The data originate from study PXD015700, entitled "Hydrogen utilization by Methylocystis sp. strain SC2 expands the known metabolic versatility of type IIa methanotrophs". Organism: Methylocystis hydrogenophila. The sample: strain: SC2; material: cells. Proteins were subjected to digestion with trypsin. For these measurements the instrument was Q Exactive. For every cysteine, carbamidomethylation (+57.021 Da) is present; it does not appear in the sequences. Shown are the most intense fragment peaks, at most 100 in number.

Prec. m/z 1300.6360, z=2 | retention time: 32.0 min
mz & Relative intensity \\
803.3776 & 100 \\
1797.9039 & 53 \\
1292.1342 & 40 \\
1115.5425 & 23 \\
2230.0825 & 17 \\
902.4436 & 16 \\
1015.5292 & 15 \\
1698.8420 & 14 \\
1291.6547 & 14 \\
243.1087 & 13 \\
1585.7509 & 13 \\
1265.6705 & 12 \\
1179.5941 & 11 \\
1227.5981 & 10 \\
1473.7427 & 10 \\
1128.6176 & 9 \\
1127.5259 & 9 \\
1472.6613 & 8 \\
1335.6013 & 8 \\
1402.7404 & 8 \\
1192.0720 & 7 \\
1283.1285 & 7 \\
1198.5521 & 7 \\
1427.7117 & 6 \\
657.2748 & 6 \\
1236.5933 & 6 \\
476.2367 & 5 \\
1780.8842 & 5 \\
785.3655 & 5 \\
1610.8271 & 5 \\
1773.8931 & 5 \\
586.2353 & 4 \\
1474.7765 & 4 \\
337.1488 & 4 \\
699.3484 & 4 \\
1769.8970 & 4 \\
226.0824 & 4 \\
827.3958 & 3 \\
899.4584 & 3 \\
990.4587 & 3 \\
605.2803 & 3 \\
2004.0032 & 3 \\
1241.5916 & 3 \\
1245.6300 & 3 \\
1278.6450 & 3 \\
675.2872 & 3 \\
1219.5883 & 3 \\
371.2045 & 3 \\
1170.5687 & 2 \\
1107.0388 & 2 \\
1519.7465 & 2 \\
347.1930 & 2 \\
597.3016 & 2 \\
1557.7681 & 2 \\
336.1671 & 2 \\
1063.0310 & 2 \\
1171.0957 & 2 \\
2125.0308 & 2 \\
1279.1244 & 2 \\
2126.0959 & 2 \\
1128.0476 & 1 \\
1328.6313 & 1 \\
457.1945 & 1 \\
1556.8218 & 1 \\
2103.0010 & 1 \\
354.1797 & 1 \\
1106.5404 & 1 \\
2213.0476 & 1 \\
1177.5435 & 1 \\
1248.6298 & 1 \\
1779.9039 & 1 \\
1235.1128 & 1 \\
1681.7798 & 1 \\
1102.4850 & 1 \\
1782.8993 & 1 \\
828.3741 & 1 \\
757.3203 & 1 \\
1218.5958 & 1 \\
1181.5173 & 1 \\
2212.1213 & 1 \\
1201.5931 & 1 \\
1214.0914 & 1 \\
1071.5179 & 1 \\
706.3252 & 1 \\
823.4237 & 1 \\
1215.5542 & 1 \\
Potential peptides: {"NQKPETEYHAHHILVPTEEEAK": "99%"}
PTMs: none | Calculated monoisotopic mass: 2599.2667 Da | Error: -3.5 ppm | Share of listed intensity explained: 85% | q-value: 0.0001 | Observed mass: 2599.257 Da | Order not shown by the fragments: N1-Q2, P4-E5, T6-E7
Marked peaks:
- b2-NH3, 226.0824
- b2, 243.1087
- y3, 347.1930
- b3-NH3, 354.1797
- b3, 371.2045
- internal PETE, 457.1945
- y4, 476.2367
- internal PTEEE, 586.2353
- b5, 597.3016
- y5, 605.2803
- internal PTEEEA, 657.2748
- y6, 706.3252
- internal PETEYH, 757.3203
- y7-H2O, 785.3655
- y7, 803.3776
- b7, 827.3958
- b15^2, 899.4584
- y8, 902.4436
- b8, 990.4587
- y9, 1015.5292
- b18^2, 1063.0310
- y19-H2O^2, 1106.5404
- y19-NH3^2, 1107.0388
- y19^2, 1115.5425
- b9, 1127.5259
- y10, 1128.6176
- y20-NH3^2, 1171.0957
- y20^2, 1179.5941
- b10-NH3, 1181.5173
- b20^2, 1192.0720
- b10, 1198.5521
- b21-H2O^2, 1218.5958
- b21^2, 1227.5981
- y21-NH3^2, 1235.1128
- y11, 1265.6705
- precursor-H2O^2, 1291.6547
- precursor-NH3^2, 1292.1342
- b11, 1335.6013
- y12, 1402.7404
- b12, 1472.6613
- a13, 1557.7681
- b13, 1585.7509
- y14, 1610.8271
- b14, 1698.8420
- y15, 1773.8931
- b15-H2O, 1779.9039
- b15-NH3, 1780.8842
- b15, 1797.9039
- y17, 2004.0032
- b18, 2125.0308
- y19-NH3, 2213.0476
- y19, 2230.0825